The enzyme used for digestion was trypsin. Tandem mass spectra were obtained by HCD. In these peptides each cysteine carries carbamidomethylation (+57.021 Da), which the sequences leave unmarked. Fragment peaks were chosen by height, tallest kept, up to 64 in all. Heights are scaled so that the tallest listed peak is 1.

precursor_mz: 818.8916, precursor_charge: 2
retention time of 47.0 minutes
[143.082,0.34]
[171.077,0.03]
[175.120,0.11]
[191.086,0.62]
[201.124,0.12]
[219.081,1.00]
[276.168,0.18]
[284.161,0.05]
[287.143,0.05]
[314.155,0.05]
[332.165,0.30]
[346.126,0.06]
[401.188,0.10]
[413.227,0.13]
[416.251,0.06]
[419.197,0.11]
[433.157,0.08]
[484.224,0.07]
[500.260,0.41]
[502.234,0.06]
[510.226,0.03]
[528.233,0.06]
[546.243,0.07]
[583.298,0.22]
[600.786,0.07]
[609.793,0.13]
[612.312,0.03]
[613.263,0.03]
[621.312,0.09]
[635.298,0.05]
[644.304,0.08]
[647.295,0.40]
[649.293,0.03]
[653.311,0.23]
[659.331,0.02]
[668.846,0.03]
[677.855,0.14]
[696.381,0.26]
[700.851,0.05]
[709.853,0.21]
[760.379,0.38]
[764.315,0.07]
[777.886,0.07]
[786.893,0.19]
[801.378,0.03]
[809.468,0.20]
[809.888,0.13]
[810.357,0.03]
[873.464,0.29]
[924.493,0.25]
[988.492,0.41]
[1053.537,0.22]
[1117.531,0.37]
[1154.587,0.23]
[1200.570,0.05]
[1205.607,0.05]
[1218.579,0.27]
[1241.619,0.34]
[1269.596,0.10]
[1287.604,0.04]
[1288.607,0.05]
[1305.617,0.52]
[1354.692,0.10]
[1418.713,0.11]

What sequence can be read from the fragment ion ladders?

A neutral mass of 1635.769 Da follows from the precursor at m/z 818.8916 with charge 2+.

Reading from the C-terminal end, the y series starts at water plus a proton (19.018):
y1 175.120: +156.102 = R
y2 276.168: +101.048 = T
y3 413.227: +137.059 = H
y4 500.260: +87.033 = S
y5 647.295: +147.035 = M(+15.99)
y6 760.379: +113.084 = L/I
y7 873.464: +113.085 = L/I
y8 988.492: +115.028 = D
y9 1117.531: +129.039 = E
y10 1218.579: +101.048 = T
y11 1305.617: +87.038 = S
Subtracting the last y ion from MH+: 331.16 = a stretch of undetermined residues

b ions, from the N-terminus, starting at a proton (1.007):
b2 219.081: +218.074 = a gap that fits A + M(+15.99), or M + S (order open)
b3 332.165: +113.084 = L/I
b4 419.197: +87.032 = S
b6 649.293: +230.096 = a gap that fits E + T, or M + V (order open)
b7 764.315: +115.022 = D

Partial sequence: <gap 218.074>LSTEDLLM(ox)SHTR. Any L could be I.

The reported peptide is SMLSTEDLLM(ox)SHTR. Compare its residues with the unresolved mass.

Gap 218.074 -> SM (218.073)
Total: 1635.760 Da calculated, 1635.769 Da from the precursor.

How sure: 0.99
Fragment annotation: {"219.081": "b2", "191.086": "a2", "1305.617": "y11", "500.260": "y4", "988.492": "y8", "647.295": "y5", "760.379": "y6", "1117.531": "y9", "1241.619": "y11-CH4SO", "332.165": "b3", "873.464": "y7", "1218.579": "y10", "696.381": "y6-CH4SO", "924.493": "y8-CH4SO", "1154.587": "y10-CH4SO", "653.311": "y11^2+", "583.298": "y5-CH4SO", "1053.537": "y9-CH4SO", "709.853": "y12^2+", "809.468": "y7-CH4SO", "786.893": "precursor-CH4SO^2+", "276.168": "y2", "677.855": "y12-CH4SO^2+", "413.227": "y3", "809.888": "precursor-H2O^2+", "609.793": "y10^2+", "201.124": "int. LS", "419.197": "b4", "175.120": "y1", "1354.692": "y12-CH4SO", "401.188": "b4-H2O", "621.312": "y11-CH4SO^2+", "433.157": "int. STED", "644.304": "y11-H2O^2+", "764.315": "b7", "600.786": "y10-H2O^2+", "346.126": "int. TED", "502.234": "b5-H2O", "1288.607": "y11-H2O M+1", "700.851": "y12-H2O^2+", "314.155": "b3-H2O", "1200.570": "y10-H2O", "1287.604": "y11-H2O", "649.293": "b6"}